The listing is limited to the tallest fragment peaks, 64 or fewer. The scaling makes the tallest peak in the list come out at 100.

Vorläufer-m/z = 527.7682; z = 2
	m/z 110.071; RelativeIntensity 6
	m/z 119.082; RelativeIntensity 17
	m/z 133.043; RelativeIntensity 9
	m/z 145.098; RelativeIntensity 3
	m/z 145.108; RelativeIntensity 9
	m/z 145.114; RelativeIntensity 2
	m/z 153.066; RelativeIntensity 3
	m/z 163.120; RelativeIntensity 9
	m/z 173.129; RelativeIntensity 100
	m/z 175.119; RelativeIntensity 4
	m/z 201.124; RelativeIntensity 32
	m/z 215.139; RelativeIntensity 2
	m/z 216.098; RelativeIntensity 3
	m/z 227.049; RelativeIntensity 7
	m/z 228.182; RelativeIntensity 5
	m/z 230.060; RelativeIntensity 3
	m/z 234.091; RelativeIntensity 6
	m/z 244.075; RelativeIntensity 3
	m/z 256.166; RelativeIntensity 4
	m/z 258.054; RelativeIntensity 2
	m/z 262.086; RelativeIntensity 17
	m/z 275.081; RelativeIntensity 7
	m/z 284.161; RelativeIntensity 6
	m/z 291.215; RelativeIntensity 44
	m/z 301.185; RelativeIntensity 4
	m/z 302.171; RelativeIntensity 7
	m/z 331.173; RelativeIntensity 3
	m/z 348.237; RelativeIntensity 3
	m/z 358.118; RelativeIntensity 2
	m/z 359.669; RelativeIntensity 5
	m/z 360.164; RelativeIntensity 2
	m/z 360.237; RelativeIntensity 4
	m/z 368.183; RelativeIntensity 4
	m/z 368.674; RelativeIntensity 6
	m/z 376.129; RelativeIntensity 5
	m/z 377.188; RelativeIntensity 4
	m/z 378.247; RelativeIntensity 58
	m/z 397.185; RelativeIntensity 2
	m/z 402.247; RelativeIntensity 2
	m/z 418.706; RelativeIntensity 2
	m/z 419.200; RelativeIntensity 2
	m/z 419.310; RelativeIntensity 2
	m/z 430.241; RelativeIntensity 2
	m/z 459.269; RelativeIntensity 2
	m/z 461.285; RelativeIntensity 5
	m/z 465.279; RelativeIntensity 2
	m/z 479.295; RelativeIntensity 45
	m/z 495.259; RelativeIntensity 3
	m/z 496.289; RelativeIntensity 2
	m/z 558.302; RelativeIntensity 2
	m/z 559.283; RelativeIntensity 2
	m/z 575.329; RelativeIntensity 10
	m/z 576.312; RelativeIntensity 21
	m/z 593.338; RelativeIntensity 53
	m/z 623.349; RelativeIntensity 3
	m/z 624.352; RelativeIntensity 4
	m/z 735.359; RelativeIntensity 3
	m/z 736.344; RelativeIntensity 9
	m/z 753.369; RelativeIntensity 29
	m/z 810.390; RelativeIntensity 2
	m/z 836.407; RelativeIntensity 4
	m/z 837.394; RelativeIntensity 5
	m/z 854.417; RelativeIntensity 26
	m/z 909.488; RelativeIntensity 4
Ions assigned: {"291.215": "y1", "378.247": "y2", "479.295": "y3", "593.338": "y4", "753.369": "y5", "377.188": "y5^2", "854.417": "y6", "201.124": "b2", "302.171": "b3", "360.237": "y2-H2O", "461.285": "y3-H2O", "575.329": "y4-H2O", "576.312": "y4-NH3", "735.359": "y5-H2O", "736.344": "y5-NH3", "368.183": "y5-H2O^2", "368.674": "y5-NH3^2", "836.407": "y6-H2O", "837.394": "y6-NH3", "418.706": "y6-H2O^2", "419.200": "y6-NH3^2", "284.161": "b3-H2O", "173.129": "a2", "215.139": "int(LT)", "216.098": "int(NT)", "234.091": "int(TC(cam)-CO)", "244.075": "int(TC(cam)-H2O)", "262.086": "int(TC(cam))", "275.081": "int(C(cam)N)", "358.118": "int(TC(cam)N-H2O)", "376.129": "int(TC(cam)N)", "133.043": "imm C(cam)", "145.108": "intact tag"}
Peptide call: SLTC(cam)NTSK(itraq4)
Est. probability: 0.99
Modifications: carbamidomethylation on C4 and an iTRAQ 4-plex tag on K8; Chemical formula: C39[13C]3H75N12[15N]O16S; Monoisotopic mass: 1053.5246 Da; Matched intensity: 82%; Bond coverage: 6 of 7

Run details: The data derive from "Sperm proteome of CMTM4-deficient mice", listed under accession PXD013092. The sample was taken from Mus musculus. The sample: material: sperm; itraq mix: Cmtm4 knockout and wild type. Proteolysis: trypsin. MS used: Q Exactive.